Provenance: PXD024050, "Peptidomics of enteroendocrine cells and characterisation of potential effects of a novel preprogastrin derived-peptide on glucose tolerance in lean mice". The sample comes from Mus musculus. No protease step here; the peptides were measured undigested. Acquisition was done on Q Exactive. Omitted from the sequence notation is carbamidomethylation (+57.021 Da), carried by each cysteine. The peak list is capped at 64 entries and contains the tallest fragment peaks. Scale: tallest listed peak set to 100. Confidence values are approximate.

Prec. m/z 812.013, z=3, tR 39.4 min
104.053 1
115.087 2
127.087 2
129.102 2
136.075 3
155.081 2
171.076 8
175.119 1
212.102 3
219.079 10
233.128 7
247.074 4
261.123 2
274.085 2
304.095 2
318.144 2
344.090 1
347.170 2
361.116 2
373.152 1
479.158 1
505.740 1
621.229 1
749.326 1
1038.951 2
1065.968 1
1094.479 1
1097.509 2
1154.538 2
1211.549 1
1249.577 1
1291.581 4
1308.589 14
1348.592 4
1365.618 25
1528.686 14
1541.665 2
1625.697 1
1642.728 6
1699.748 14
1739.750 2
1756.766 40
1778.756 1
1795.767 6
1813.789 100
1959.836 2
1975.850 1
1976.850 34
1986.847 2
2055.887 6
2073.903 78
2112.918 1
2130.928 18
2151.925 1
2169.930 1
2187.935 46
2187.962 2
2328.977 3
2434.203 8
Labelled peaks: 104.053 (M immonium) | 175.119 (y1) | 219.079 (a2) | 247.074 (b2) | 304.095 (b3) | 361.116 (b4) | 1065.968 (y19 2+) | 1094.479 (y20 2+) | 1795.767 (b17) | 2055.887 (y18-H2O) | 2073.903 (y18) | 2112.918 (y19-H2O) | 2130.928 (y19) | 2169.930 (y20-H2O) | 2187.962 (y20)
Putative peptide: MDGGFLDLNGESMEADIDDFSR
Confidence: 0.90
Not ruled out: nothing close
PTMs: none
Matched intensity: 26%
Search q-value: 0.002
Taxon: Mus musculus
Order taken from the database: M1-D2, F5-I17, D18-S21